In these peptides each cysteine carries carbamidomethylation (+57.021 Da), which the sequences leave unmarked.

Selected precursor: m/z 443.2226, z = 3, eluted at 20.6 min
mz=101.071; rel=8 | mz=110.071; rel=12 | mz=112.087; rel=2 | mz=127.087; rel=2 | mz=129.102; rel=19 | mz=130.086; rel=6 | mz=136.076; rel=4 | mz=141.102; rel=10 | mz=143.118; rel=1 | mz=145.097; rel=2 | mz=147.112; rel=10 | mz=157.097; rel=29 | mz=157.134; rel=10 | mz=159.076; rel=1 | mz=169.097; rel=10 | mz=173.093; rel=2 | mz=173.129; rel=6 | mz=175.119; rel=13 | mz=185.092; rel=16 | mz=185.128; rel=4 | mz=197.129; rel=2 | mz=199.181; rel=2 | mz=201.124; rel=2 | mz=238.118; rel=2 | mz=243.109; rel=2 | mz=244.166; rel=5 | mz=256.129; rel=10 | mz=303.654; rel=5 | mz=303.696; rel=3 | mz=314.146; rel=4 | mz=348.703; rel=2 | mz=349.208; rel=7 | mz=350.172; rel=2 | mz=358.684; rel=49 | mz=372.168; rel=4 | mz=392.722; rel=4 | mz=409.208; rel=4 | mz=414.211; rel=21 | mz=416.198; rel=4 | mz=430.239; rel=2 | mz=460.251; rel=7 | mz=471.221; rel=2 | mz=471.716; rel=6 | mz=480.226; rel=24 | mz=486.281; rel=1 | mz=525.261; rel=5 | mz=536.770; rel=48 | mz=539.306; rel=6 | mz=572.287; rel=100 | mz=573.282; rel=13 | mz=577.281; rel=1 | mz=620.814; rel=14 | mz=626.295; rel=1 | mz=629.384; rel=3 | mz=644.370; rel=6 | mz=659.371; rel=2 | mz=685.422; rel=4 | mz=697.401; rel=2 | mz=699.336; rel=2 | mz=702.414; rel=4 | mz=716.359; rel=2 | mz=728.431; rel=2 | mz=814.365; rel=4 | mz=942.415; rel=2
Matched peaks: 572.287 -> y9++; 358.684 -> y5++; 536.770 -> y8++; 157.097 -> a2; 480.226 -> y7++; 414.211 -> y10+++; 185.092 -> b2; 620.814 -> y10++; 175.119 -> y1; 256.129 -> b3; 141.102 -> int. PA-CO; 157.134 -> int. AL-CO; 169.097 -> int. PA; 101.071 -> immonium Q; 539.306 -> y4-NH3; 471.716 -> y7-NH3++; 416.198 -> y6++; 814.365 -> y6-NH3; 185.128 -> int. AL; 942.415 -> y7-NH3; 238.118 -> b3-H2O; 716.359 -> y5; 699.336 -> y5-NH3; 350.172 -> y5-NH3++; 112.087 -> immonium R-NH3; 471.221 -> y7-H2O++
Putative peptide: SPALQDCPQRR - 0.99
Calculated monoisotopic mass: 1326.6463 Da
Error: -0.2 ppm
Cleavages seen: 7 of 10
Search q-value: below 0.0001
Observed mass: 1326.646 Da

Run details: Origin (species): Burkholderia sp. H5.7(2011). The sample: strain: SRS-46; genome: SAMN08567954; material: cells; treatment: uranyl nitrate; dose: 1000 µM uranium; time: 1 day; medium: 4 M medium with 0.04% yeast extract. Protease for the digest: trypsin. Measurements were performed with Q Exactive as the instrument.